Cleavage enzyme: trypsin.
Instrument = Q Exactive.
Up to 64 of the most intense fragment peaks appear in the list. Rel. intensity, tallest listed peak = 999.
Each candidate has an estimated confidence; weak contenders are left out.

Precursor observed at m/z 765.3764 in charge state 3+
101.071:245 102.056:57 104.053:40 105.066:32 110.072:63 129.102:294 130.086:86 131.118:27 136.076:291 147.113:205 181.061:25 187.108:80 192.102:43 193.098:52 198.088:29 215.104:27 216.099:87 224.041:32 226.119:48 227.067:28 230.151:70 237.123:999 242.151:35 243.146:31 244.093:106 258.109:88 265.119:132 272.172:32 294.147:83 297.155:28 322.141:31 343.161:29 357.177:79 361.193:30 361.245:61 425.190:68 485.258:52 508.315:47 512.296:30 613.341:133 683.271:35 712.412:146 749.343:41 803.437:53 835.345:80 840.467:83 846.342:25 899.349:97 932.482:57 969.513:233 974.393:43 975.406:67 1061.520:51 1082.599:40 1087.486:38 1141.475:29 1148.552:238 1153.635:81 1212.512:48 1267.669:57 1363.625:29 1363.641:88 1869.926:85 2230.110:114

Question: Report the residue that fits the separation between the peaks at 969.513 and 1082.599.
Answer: The spacing comes out at 113.086. That corresponds to leucine or isoleucine (L/I), residue mass 113.084.

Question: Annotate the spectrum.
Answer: 147.113 = y1 +K, 294.147 = y2 +M[+15.9949], 425.190 = y3 +M, 899.349 = y7, 1141.475 = y9 +NK, 1212.512 = y10 +A, 512.296 = b5, 613.341 = b6 +T, 712.412 = b7 +V, 840.467 = b8 +Q, 969.513 = b9 +E, 485.258 = b9 2+, 1082.599 = b10 +L, 1153.635 = b11 +A, 1267.669 = b12 +N, 1869.926 = b17, 129.102 = y1-H2O, 130.086 = y1-NH3, 230.151 = y2-CH4SO, 361.193 = y3-CH4SO, 835.345 = y7-CH4SO, 242.151 = int. AGI, 357.177 = int. VQE, 101.071 = immonium Q, 102.056 = immonium E, 104.053 = immonium M

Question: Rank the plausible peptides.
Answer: {"RAGINTVQELANKTEEDMM[+15.9949]K": "90%", "RAGINTVQELANKTEEDM[+15.9949]MK": "5%"}